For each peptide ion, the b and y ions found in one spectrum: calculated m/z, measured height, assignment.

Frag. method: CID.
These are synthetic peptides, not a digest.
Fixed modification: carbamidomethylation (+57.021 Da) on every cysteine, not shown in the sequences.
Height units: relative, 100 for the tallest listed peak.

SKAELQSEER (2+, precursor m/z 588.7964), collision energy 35
175.119 2 "y1+"
216.134 20 "b2+"
265.153 1 "b5++"
287.171 10 "b3+"
304.162 27 "y2+"
329.182 1 "b6++"
381.193 1 "y6++"
416.214 10 "b4+"
433.204 9 "y3+"
437.219 1 "b8++"
481.233 1 "y8++"
501.741 4 "b9++"
520.236 29 "y4+"
529.298 15 "b5+"
545.280 9 "y9++"
648.295 30 "y5+"
657.357 7 "b6+"
744.389 4 "b7+"
761.379 46 "y6+"
873.431 27 "b8+"
890.421 37 "y7+"
961.458 100 "y8+"
1002.474 8 "b9+"

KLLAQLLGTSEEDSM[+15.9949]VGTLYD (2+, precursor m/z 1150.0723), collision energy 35
355.270 6 "b3+"
410.192 5 "y3+"
426.307 17 "b4+"
511.240 7 "y4+"
513.321 5 "b10++"
554.366 16 "b5+"
568.261 14 "y5+"
642.364 7 "b12++"
667.330 60 "y6+"
667.450 60 "b6+"
743.393 6 "b14++"
780.534 96 "b7+"
814.365 13 "y7+"
837.556 23 "b8+"
866.445 13 "b16++"
894.956 14 "b17++"
901.397 39 "y8+"
938.603 70 "b9+"
945.480 43 "b18++"
1002.022 43 "b19++"
1016.424 85 "y9+"
1025.635 26 "b10+"
1083.554 100 "b20++"
1154.678 3 "b11+"
1274.509 14 "y11+"
1283.721 34 "b12+"
1361.541 29 "y12+"
1398.747 42 "b13+"
1462.589 10 "y13+"
1485.780 18 "b14+"
1519.610 69 "y14+"
1632.695 61 "y15+"
1632.815 61 "b15+"
1731.883 75 "b16+"
1745.779 11 "y16+"
1788.905 17 "b17+"
1873.837 6 "y17+"
1889.953 11 "b18+"
1944.874 7 "y18+"

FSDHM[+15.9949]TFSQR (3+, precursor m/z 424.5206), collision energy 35
152.092 1 "y2++"
175.119 2 "y1+"
195.608 2 "y3++"
235.108 14 "b2+"
244.100 2 "b4++"
269.143 3 "y4++"
303.178 6 "y2+"
317.618 4 "b5++"
319.666 1 "y5++"
350.135 4 "b3+"
368.142 11 "b6++"
390.210 72 "y3+"
393.184 7 "y6++"
441.676 8 "b7++"
461.714 9 "y7++"
485.192 1 "b8++"
487.194 9 "b4+"
519.227 41 "y8++"
537.278 13 "y4+"
562.743 100 "y9++"
634.229 1 "b5+"
638.326 5 "y5+"
735.277 5 "b6+"
785.361 2 "y6+"
882.345 1 "b7+"
969.377 1 "b8+"

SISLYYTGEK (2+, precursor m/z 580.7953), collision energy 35
201.123 18 "b2+"
276.155 1 "y2+"
288.155 6 "b3+"
299.148 1 "y5++"
333.177 4 "y3+"
380.679 1 "y6++"
401.239 4 "b4+"
434.225 6 "y4+"
437.221 1 "y7++"
480.737 10 "y8++"
537.279 1 "y9++"
564.303 6 "b5+"
597.288 20 "y5+"
727.366 2 "b6+"
760.351 39 "y6+"
828.414 1 "b7+"
873.435 11 "y7+"
885.435 1 "b8+"
960.467 100 "y8+"
1014.478 3 "b9+"
1073.551 1 "y9+"

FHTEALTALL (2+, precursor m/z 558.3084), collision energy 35
245.186 14 "y2+"
285.135 1 "b2+"
316.223 5 "y3+"
350.177 1 "b6++"
386.182 2 "b3+"
417.271 11 "y4+"
436.219 23 "b8++"
492.761 100 "b9++"
515.225 4 "b4+"
530.355 35 "y5+"
586.262 1 "b5+"
601.392 1 "y6+"
699.346 15 "b6+"
730.435 1 "y7+"
800.394 7 "b7+"
831.482 1 "y8+"
871.431 37 "b8+"
968.541 1 "y9+"
984.515 12 "b9+"

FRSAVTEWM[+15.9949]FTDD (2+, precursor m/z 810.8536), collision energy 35
249.072 6 "y2+"
304.177 6 "b2+"
350.119 7 "y3+"
391.209 2 "b3+"
396.206 4 "b7++"
462.246 5 "b4+"
489.246 1 "b8++"
497.188 22 "y4+"
561.314 67 "b5+"
636.298 9 "b10++"
644.223 30 "y5+"
662.362 31 "b6+"
686.821 45 "b11++"
744.335 100 "b12++"
791.405 76 "b7+"
830.303 37 "y6+"
959.345 10 "y7+"
977.484 49 "b8+"
1060.393 45 "y8+"
1124.519 64 "b9+"
1159.461 4 "y9+"
1230.498 4 "y10+"
1271.588 38 "b10+"
1317.530 8 "y11+"
1372.635 9 "b11+"
1473.631 1 "y12+"

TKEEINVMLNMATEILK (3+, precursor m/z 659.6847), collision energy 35
187.144 1 "y3++"
230.150 3 "b2+"
260.197 8 "y2+"
301.163 3 "b5++"
302.189 2 "y5++"
358.185 9 "b6++"
359.193 8 "b3+"
373.281 19 "y3+"
403.228 9 "y7++"
407.719 13 "b7++"
460.250 12 "y8++"
473.239 15 "b8++"
488.235 9 "b4+"
502.324 19 "y4+"
516.792 12 "y9++"
529.781 27 "b9++"
582.312 25 "y10++"
586.803 30 "b10++"
601.319 30 "b5+"
603.371 66 "y5+"
631.846 100 "y11++"
674.408 78 "y6+"
687.841 15 "b12++"
715.362 14 "b6+"
738.365 14 "b13++"
745.409 12 "y13++"
802.887 19 "b14++"
805.449 33 "y7+"
809.931 11 "y14++"
814.430 32 "b7+"
859.429 41 "b15++"
874.452 16 "y15++"
915.971 29 "b16++"
919.492 65 "y8+"
938.500 8 "y16++"
945.471 33 "b8+"
1032.576 21 "y9+"
1058.555 14 "b9+"
1163.616 8 "y10+"
1172.598 8 "b10+"
1262.685 1 "y11+"
1303.638 1 "b11+"
1374.676 1 "b12+"
1604.766 1 "b14+"
1618.854 1 "y14+"

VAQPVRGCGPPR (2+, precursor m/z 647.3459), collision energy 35
272.172 6 "y2+"
299.171 26 "b3+"
322.153 2 "y6++"
326.200 2 "b6++"
369.224 45 "y3+"
396.224 4 "b4+"
400.203 7 "y7++"
426.246 50 "y4+"
449.737 7 "y8++"
463.237 3 "b9++"
495.293 7 "b5+"
498.264 85 "y9++"
560.290 12 "b11++"
562.293 38 "y10++"
586.277 22 "y5+"
597.812 33 "y11++"
643.298 55 "y6+"
651.394 19 "b6+"
708.415 12 "b7+"
799.399 4 "y7+"
868.446 28 "b8+"
898.468 5 "y8+"
925.467 100 "b9+"
995.520 21 "y9+"
1022.520 15 "b10+"
1119.573 34 "b11+"
1123.579 2 "y10+"

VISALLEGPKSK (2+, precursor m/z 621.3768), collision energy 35
213.160 11 "b2+"
234.145 9 "y2+"
300.192 6 "b3+"
323.182 1 "y6++"
362.240 1 "y3+"
371.229 18 "b4+"
379.724 1 "y7++"
436.266 4 "y8++"
459.293 19 "y4+"
471.785 7 "y9++"
484.313 22 "b5+"
504.808 1 "b10++"
515.301 83 "y10++"
516.314 87 "y5+"
548.324 1 "b11++"
571.843 23 "y11++"
597.397 11 "b6+"
645.357 47 "y6+"
726.440 14 "b7+"
758.441 73 "y7+"
783.461 6 "b8+"
871.525 36 "y8+"
880.514 1 "b9+"
942.562 16 "y9+"
1008.609 5 "b10+"
1029.594 100 "y10+"
1095.641 8 "b11+"
1142.678 2 "y11+"

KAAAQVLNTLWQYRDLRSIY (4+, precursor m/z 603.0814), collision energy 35
182.081 1 "y1+"
200.139 1 "b2+"
235.640 1 "b5++"
271.176 1 "b3+"
285.174 5 "b6++"
295.165 1 "y2+"
308.175 1 "y7+++"
326.195 1 "y5++"
341.716 11 "b7++"
342.214 8 "b4+"
382.197 1 "y3+"
398.737 2 "b8++"
405.216 1 "y9+++"
449.261 7 "b9++"
461.759 2 "y7++"
467.242 5 "y10+++"
470.272 10 "b5+"
504.937 3 "y11+++"
505.803 10 "b10++"
538.619 4 "y12+++"
543.291 6 "y8++"
569.341 39 "b6+"
576.634 8 "y13+++"
586.981 1 "b15+++"
607.320 2 "y9++"
614.328 4 "y14+++"
624.676 1 "b16+++"
647.351 2 "y15+++"
651.382 2 "y5+"
662.872 2 "b12++"
676.709 1 "b17+++"
682.425 6 "b7+"
700.359 100 "y10++"
713.716 1 "y17+++"
737.395 1 "y18+++"
743.415 16 "b19+++"
744.404 10 "b13++"
756.902 24 "y11++"
761.074 1 "y19+++"
766.409 2 "y6+"
796.468 6 "b8+"
807.425 17 "y12++"
822.454 1 "b14++"
864.447 61 "y13++"
897.515 4 "b9+"
920.989 5 "y14++"
936.510 1 "b16++"
970.523 1 "y15++"
1010.599 1 "b10+"
1014.560 1 "b17++"
1034.552 1 "y16++"
1058.077 1 "b18++"
1105.589 1 "y18++"
1114.619 1 "b19++"
1196.679 1 "b11+"
1324.737 1 "b12+"